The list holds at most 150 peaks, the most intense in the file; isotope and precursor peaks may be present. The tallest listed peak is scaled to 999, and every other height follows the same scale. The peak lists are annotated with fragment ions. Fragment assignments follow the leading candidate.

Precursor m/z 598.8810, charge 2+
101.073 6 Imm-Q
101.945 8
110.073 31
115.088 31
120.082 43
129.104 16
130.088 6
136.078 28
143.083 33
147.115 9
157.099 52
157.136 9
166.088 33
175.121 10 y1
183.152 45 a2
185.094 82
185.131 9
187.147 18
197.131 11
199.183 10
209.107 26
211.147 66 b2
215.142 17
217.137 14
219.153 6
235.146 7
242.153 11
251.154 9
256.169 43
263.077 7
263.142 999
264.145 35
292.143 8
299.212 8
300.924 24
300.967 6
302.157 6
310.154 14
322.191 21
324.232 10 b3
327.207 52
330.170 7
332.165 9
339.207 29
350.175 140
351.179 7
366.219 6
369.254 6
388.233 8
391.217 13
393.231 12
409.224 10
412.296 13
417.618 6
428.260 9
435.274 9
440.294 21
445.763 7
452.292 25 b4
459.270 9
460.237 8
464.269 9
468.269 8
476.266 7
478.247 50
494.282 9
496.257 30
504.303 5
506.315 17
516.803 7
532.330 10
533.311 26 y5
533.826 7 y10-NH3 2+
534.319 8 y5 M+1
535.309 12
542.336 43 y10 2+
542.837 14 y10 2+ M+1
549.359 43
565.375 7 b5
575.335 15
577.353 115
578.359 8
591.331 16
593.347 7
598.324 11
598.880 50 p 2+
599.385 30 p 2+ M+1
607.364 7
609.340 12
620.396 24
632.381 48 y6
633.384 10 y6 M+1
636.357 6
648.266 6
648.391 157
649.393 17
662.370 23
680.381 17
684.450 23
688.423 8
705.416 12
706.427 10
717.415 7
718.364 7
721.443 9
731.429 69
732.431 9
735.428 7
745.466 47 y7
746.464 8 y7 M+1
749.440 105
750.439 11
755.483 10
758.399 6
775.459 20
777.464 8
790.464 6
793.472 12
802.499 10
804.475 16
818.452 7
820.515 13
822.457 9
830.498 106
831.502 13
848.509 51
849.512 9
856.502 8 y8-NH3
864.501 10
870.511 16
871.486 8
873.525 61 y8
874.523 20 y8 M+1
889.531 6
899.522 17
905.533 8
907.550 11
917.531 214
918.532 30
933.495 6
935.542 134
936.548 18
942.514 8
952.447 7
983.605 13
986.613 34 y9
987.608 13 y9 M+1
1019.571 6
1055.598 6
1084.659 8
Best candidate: LPIQIVSTGLR (good, 90%)
PTMs: none; Formula: C54H97N15O15; Precursor mass error: +15.5 ppm; Share of listed intensity explained: 14%; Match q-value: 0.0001; Stretches of unproven order: S7-L10

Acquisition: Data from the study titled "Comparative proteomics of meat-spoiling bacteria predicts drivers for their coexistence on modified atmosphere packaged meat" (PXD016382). Sample details: material: bacterial cells; medium: meat simulation medium; time: exponential growth phase. Proteolytic enzyme: trypsin. Fragmentation: HCD; instrument: Q Exactive HF-X.